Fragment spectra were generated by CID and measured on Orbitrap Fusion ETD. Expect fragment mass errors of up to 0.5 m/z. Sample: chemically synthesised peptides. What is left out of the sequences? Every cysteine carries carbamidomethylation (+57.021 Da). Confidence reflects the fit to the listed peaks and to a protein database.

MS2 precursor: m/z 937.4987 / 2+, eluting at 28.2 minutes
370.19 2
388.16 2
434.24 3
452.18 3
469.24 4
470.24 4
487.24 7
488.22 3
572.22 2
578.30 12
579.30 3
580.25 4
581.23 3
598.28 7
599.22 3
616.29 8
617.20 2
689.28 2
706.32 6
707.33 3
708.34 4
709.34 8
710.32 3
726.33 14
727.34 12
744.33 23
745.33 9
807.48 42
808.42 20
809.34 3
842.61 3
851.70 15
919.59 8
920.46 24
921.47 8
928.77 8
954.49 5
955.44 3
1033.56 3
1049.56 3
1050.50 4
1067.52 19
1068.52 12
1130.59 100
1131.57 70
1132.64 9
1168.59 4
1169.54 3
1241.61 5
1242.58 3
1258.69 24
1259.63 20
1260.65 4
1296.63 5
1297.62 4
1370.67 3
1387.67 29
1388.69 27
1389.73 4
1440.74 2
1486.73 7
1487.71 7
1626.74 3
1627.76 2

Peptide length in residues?
Number of residues: 18.

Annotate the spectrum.
ion	m/z
y4	434.24
y6 +GS	578.30
y7 +Q	706.32
y8 +T	807.48
y9 +I	920.46
y10 +I	1033.56
y11 +P	1130.59
y12 +Q	1258.69
y13 +E	1387.67
y14 +V	1486.73
y16^2+ +SQ	851.70
b4	388.16
b5 +V	487.24
b6 +E	616.29
b7 +Q	744.33
b9 +PI	954.49
b10 +I	1067.52
b11 +T	1168.59
b12 +Q	1296.63
b14 +GS	1440.74
b16 +SV	1626.74
y7-17	689.28
y12-17	1241.61
y13-17	1370.67
b4-18	370.19
b5-18	469.24
b6-18	598.28
b7-18	726.33
b10-18	1049.56
b10-17	1050.50
p-18^2+	928.77
b5 isotope	488.22
y6 isotope	579.30
b6 isotope	617.20
y7 isotope	707.33
b7 isotope	745.33
y8 isotope	808.42
y9 isotope	921.47
b9 isotope	955.44
b10 isotope	1068.52
y11 isotope	1131.57
b11 isotope	1169.54
y12-17 isotope	1242.58
y12 isotope	1259.63
b12 isotope	1297.62
y13 isotope	1388.69
y14 isotope	1487.71
b16 isotope	1627.76

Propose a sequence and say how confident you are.
TASQVEQPIITQGSSVTK
Certainty: secure, 99%
Other contenders: none

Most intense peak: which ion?
The m/z 1130.59 peak is y11, meaning the last 11 residues (PIITQGSSVTK), charge 1+.